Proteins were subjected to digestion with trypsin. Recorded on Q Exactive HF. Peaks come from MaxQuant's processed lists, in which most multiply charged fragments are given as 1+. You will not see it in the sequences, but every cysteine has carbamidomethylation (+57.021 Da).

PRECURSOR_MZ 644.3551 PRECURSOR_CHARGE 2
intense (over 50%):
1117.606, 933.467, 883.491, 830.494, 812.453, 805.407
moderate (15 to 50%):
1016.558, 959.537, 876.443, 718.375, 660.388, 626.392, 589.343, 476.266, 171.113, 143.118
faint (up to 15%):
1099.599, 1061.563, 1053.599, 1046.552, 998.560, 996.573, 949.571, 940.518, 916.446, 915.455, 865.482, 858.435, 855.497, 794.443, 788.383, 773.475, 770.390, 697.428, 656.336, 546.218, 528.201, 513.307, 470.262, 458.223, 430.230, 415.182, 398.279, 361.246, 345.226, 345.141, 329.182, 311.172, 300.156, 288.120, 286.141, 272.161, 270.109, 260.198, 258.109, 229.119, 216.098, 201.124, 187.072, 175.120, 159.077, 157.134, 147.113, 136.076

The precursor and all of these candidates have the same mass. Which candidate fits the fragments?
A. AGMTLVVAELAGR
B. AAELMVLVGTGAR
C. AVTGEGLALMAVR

AVTGEGLALMAVR, candidate C.

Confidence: 0.99
Assigned peaks:
175.120 → y1
345.226 → y3
476.266 → y4
660.388 → y6
773.475 → y7
830.494 → y8
959.537 → y9
1016.558 → y10
1117.606 → y11
171.113 → b2
272.161 → b3
329.182 → b4
458.223 → b5
812.453 → b9
1099.599 → y11-H2O
311.172 → b4-H2O
794.443 → b9-H2O
143.118 → a2
430.230 → a5
159.077 → int(TG)
187.072 → int(GE)
201.124 → int(VT)
270.109 → int(TGE-H2O)
288.120 → int(TGE)
300.156 → int(EGL)
345.141 → int(TGEG)